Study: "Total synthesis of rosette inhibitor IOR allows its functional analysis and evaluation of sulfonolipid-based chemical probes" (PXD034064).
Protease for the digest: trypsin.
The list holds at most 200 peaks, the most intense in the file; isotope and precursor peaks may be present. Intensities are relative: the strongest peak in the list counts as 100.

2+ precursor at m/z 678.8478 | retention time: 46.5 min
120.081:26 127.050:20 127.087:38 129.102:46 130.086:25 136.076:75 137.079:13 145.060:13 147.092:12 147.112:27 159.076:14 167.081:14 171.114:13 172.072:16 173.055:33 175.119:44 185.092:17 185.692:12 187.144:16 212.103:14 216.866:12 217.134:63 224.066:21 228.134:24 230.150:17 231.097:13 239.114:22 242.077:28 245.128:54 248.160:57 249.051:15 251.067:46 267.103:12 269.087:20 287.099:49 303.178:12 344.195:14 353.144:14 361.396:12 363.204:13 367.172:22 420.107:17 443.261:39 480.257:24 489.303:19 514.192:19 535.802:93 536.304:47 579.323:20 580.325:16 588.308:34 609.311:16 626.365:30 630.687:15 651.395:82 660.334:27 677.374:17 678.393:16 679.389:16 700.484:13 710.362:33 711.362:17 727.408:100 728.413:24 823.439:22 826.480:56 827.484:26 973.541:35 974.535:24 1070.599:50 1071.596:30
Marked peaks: 147.112 y1+, 248.160 y2+, 489.303 y4+, 626.365 y5+, 727.408 y6+, 826.480 y7+, 973.541 y8+, 1070.599 y9+, 535.802 y9++, 173.055 b2+, 287.099 b3+, 129.102 y1-H2O+, 130.086 y1-NH3+, 230.150 y2-H2O+, 269.087 b3-H2O+, 514.192 b5-NH3+, 145.060 a2+, 344.195 internal PFV, 367.172 internal THQ, 480.257 internal THQI, 710.362 internal PFVTHQ, 120.081 immonium F, 536.304 y9++ M+1, 711.362 internal PFVTHQ M+1, 728.413 y6+ M+1, 827.484 y7+ M+1, 1071.596 y9+ M+1
Best match: DGNPFVTHQITK
Reliability: secure
Also possible: none found
Modifications: none | Formula: C60H93N17O19 | Calculated mass: 1355.6834 Da | Explained intensity: 47% | Source protein: Phosphoenolpyruvate carboxylase (ppc, A0A918Q298) | Organism: Echinicola pacifica | Observed mass: 1355.681 Da | Residues the ladder does not order: D1-G2, Q9-I10